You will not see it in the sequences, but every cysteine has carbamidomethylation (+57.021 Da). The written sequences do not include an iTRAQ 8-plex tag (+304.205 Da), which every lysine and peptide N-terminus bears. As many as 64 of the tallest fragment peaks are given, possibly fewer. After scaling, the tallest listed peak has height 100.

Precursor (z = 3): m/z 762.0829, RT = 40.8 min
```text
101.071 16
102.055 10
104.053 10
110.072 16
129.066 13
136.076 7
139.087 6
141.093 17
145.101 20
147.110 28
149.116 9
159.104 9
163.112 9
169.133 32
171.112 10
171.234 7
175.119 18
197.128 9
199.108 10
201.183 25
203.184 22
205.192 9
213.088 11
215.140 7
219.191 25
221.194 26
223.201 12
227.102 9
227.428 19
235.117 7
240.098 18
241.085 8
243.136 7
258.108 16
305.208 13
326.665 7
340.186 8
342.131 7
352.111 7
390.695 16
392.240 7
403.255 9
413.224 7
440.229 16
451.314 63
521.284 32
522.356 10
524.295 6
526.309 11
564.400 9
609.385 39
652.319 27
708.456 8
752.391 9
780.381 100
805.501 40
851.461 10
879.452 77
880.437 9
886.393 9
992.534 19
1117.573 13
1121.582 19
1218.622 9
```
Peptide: SEMQVIEQETPVSAK (prob. 0.99)
Formula: C84[13C]14H166N24[15N]2O33S | Precursor error: +1.2 ppm | Explained intensity: 55% | Backbone bonds with an ion: 12 of 14 | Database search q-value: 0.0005 | Species: Capra hircus | Measured neutral mass: 2283.227 Da | Termini: one end was not made by the enzyme | Order not shown by the fragments: Q8-T10
Labelled peaks:
- y1, 451.314
- y2, 522.356
- y3, 609.385
- y4, 708.456
- y5, 805.501
- y5(2+), 403.255
- b1, 392.240
- b2, 521.284
- b3, 652.319
- b4, 780.381
- b5, 879.452
- b6, 992.534
- b7, 1121.582
- a4, 752.391
- a5, 851.461
- int(PV-CO), 169.133
- int(TP-CO), 171.112
- int(PV), 197.128
- int(TP), 199.108
- int(EQ-H2O), 240.098
- int(EQ), 258.108
- imm Q, 101.071
- imm E, 102.055
- imm M, 104.053

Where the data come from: Taxon: Capra hircus. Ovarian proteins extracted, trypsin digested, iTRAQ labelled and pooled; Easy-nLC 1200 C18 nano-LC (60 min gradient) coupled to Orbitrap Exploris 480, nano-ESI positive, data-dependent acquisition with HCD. Conditions of this sample: strain: Anhui white goat; material: ovary; itraq mix: prepubertal and pubertal ovaries. The proteins underwent trypsin digestion.